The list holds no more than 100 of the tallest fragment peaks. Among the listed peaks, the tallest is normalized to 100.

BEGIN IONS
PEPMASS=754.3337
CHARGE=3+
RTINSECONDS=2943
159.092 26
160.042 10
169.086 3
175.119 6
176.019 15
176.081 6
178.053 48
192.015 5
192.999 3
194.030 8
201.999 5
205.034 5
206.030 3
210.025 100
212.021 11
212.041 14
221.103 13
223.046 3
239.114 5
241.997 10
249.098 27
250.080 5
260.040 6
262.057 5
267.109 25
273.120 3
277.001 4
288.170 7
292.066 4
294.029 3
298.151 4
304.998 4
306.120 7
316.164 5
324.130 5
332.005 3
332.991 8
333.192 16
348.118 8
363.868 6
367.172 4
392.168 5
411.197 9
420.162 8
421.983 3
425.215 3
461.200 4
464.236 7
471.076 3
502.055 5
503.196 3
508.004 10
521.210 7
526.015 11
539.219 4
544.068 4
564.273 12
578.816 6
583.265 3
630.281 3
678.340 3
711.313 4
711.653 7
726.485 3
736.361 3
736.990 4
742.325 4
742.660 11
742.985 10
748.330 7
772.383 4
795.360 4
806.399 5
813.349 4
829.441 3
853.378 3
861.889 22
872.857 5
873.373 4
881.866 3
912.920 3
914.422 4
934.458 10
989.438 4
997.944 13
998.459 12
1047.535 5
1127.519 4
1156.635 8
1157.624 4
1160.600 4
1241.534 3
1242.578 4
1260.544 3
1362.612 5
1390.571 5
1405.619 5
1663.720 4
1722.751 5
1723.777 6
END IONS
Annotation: y(2) +WK at 333.192; y(3) +M at 464.236; y(6) +YWT at 914.422; y(8)²⁺ +GR at 564.273; y(9) +D at 1242.578; y(10) +Y at 1405.619; y(13)²⁺ +PGY at 861.889; y(16)²⁺ +GNT at 997.944; b(2) +EH at 267.109; b(3) +G at 324.130; b(5) +NT at 539.219; y(2)-NH3 at 316.164; y(13)-NH3²⁺ at 853.378; y(16)-NH3²⁺ at 989.438; b(2)-H2O at 249.098; b(3)-H2O at 306.120; b(4)-H2O at 420.162; b(5)-H2O at 521.210; a(2) at 239.114; p-H2O³⁺ at 748.330; internal GNT at 273.120; imm. W at 159.092
Candidate: EHGNTPGYYDGRYWTMWK (near certain)
Theoretical neutral mass: 2259.9796 Da
Error: -0.2 ppm
Explained intensity: 28%
Measured neutral mass: 2259.979 Da
Residues whose order the peaks leave open: E1-H2, N4-T5, P6-Y8, G11-R12, Y13-T15, W17-K18

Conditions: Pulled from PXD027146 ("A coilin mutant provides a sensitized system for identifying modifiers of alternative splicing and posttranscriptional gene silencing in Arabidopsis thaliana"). The sample was prepared from Arabidopsis thaliana. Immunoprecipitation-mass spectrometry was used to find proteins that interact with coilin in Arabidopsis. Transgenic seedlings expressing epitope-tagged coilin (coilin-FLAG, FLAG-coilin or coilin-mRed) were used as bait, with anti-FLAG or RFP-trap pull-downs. Proteins were subjected to digestion with trypsin. The instrument was Q Exactive, and the fragmentation method was HCD.